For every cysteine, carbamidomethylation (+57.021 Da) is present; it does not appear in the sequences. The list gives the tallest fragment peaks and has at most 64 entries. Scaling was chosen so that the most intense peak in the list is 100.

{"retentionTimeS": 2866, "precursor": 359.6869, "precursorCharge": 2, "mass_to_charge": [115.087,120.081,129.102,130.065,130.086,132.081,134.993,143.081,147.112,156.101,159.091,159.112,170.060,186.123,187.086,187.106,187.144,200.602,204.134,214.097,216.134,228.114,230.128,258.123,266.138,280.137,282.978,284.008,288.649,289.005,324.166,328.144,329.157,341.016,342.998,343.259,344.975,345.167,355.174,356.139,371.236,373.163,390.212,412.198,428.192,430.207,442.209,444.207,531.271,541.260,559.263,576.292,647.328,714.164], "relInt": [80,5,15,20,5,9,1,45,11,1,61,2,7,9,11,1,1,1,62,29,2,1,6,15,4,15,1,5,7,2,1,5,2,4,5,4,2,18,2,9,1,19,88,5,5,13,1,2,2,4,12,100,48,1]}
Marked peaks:
y1: 147.112
y2: 204.134
y3: 390.212
y4: 576.292
y4++: 288.649
y5: 647.328
y5++: 324.166
b2: 143.081
b3: 329.157
y1-H2O: 129.102
y1-NH3: 130.086
y2-H2O: 186.123
y2-NH3: 187.106
y4-NH3: 559.263
y4-NH3++: 280.137
a2: 115.087
int AW-CO: 230.128
int AW: 258.123
int WW-CO: 345.167
int WW: 373.163
W immonium: 159.091
What it could be:
  AAWWGK (98%)
Chemical formula: C36H47N9O7
Bond coverage: 5 of 5
Neutral mass: 717.359 Da

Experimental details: The sample was taken from Homo sapiens. Digestion enzyme: trypsin. For these spectra the fragmentation method was HCD.